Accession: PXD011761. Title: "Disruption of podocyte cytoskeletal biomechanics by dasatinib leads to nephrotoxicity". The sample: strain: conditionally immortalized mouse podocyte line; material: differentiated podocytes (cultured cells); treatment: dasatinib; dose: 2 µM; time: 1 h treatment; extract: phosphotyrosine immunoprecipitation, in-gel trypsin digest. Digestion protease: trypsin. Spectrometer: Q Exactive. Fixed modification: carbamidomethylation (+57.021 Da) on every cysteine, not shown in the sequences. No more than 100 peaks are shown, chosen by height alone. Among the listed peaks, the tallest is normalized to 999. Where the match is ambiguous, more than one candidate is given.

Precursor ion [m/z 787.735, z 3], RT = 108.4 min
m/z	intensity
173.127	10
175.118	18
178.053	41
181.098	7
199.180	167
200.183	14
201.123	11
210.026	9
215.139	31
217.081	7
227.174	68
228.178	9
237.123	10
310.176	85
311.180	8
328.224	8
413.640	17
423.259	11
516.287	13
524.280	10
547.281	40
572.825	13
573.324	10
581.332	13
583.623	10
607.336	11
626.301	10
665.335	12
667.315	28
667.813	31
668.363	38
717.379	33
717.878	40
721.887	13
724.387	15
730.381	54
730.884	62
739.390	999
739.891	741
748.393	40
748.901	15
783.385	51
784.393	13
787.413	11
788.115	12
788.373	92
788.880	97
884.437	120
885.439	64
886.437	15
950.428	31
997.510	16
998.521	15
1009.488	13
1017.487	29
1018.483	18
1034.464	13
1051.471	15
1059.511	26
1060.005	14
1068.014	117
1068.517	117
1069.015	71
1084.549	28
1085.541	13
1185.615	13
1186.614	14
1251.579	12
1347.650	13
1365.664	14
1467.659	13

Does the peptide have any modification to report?
No, nothing to report.

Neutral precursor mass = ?
Result 2360.183 Da; calc: (m/z − 1.00728) × 3.

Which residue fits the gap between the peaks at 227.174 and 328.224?
A gap of 101.050 fits threonine (T), residue mass 101.048.

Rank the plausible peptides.
LLTGQYRDTQTSITDSSAIYK
Probability correct: 99%

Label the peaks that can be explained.
173.127 [internal-SI-CO] | 199.180 [a2+] | 200.183 [a2+ M+1] | 201.123 [internal-SI] | 215.139 [internal-LT] | 217.081 [internal-DT] | 227.174 [b2+] | 228.178 [b2+ M+1] | 310.176 [y2+] | 311.180 [y2+ M+1] | 328.224 [b3+] | 423.259 [y3+] | 581.332 [y5+] | 668.363 [y6+] | 730.381 [b13-H2O++] | 730.884 [b13-NH3++] | 739.390 [b13++] | 739.891 [b13++ M+1] | 783.385 [y7+] | 784.393 [y7+ M+1] | 884.437 [y8+] | 885.439 [y8+ M+1] | 886.437 [y8+ M+2] | 997.510 [y9+] | 998.521 [y9+ M+1] | 1017.487 [y18++] | 1059.511 [y19-NH3++] | 1060.005 [y19-NH3++ M+1] | 1068.014 [y19++] | 1068.517 [y19++ M+1] | 1069.015 [y19++ M+2] | 1084.549 [y10+] | 1185.615 [y11+] | 1186.614 [y11+ M+1] | 1347.650 [b12-NH3+]

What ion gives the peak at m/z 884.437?
The m/z 884.437 peak is y8+, meaning the last 8 residues (TDSSAIYK), charge 1+.

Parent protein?
Signal recognition particle receptor subunit beta (Srprb, P47758), residues 82 to 102.

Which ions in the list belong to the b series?
b2, b3 and b13.

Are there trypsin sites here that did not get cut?
1 missed, following R7.